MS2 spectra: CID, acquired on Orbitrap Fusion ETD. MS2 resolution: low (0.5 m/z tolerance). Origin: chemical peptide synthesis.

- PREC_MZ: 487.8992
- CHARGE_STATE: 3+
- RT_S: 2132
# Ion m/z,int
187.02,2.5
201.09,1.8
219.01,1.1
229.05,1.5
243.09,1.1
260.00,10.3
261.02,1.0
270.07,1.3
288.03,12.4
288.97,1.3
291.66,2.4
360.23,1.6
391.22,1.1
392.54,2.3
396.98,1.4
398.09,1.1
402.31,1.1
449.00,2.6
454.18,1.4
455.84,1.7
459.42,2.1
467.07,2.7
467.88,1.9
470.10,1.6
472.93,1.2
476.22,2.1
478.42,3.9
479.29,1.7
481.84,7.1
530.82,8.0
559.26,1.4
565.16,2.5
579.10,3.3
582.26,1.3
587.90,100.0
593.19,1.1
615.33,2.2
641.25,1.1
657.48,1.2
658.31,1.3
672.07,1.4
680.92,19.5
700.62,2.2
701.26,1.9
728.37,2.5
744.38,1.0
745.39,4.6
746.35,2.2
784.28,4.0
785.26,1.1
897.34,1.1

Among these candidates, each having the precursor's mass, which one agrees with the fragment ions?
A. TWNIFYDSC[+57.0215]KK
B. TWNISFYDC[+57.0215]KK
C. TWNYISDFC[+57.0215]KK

(C)

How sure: very strong, 99%
Fragment matches:
- 260.00: a2
- 288.03: b2
- 291.66: y4++
- 481.84: precursor-H2O+++
- 530.82: y8++
- 565.16: b4
- 587.90: y9++
- 680.92: y10++
- 784.28: y6
- 785.26: y6 M+1